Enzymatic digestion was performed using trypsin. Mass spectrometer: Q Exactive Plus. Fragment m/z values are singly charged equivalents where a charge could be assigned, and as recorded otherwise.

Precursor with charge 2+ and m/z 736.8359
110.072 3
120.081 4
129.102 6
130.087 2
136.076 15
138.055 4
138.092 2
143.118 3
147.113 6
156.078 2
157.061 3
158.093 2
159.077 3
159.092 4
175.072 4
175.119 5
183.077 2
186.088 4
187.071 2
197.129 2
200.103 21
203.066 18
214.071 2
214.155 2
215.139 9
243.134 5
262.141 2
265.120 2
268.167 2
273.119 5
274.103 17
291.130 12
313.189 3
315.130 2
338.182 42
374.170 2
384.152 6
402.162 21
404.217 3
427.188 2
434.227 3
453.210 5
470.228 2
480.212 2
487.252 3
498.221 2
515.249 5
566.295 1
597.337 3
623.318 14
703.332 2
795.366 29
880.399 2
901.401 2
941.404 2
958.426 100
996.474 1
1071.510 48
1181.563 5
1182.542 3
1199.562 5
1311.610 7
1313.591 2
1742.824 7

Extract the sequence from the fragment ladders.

The precursor is at m/z 736.8359, its charge is 2+, and its neutral mass is 1471.657 Da.

Start at 19.018 (water plus a proton) and follow the y series from the C-terminus:
y1 175.119: +156.101 = R
y2 338.182: +163.063 = Y
y3 453.210: +115.028 = D
y4 566.295: +113.085 = L/I
y5 623.318: +57.023 = G
y6 795.366: +172.048 = D(+57.02)
y7 958.426: +163.060 = Y
y8 1071.510: +113.084 = L/I
y9 1199.562: +128.052 = Q
The whole peptide (MH+) lies 273.10 above the last y ion, matching a mass that would fit C(+57.02) + L/I, or S + W

The b series goes from the N-terminus, and its starting value is a proton (1.007):
b2 203.066: +202.059 = a mass that would fit A + M, or D + S
b3 274.103: +71.037 = A
b4 402.162: +128.059 = Q
b5 515.249: +113.087 = L/I

Putting the steps together: [202.059 Da]AQLYD[+57.0215]GLDYR. This is not a full sequence. L stands for leucine or isoleucine, which have the same mass.

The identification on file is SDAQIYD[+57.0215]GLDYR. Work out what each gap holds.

The gap of 202.059 is SD, calculated 202.059.
Peptide mass: 1471.658 Da (calculated).

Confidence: probable, 90%
Marked peaks: 958.43 [y7], 1071.51 [y8], 338.18 [y2], 795.37 [y6], 200.10 [int AQ], 402.16 [b4], 203.07 [b2], 274.10 [b3], 136.08 [immonium Y], 623.32 [y5], 384.15 [b4-18], 175.12 [y1], 515.25 [b5], 453.21 [y3], 1181.56 [y9-18], 1199.56 [y9], 175.07 [a2], 159.08 [int DA-28], 313.19 [int AQI], 1182.54 [y9-17], 487.25 [a5], 374.17 [a4], 187.07 [int DA], 158.09 [y1-17], 315.13 [int DAQ], 498.22 [b5-17], 941.40 [y7-17], 566.30 [y4]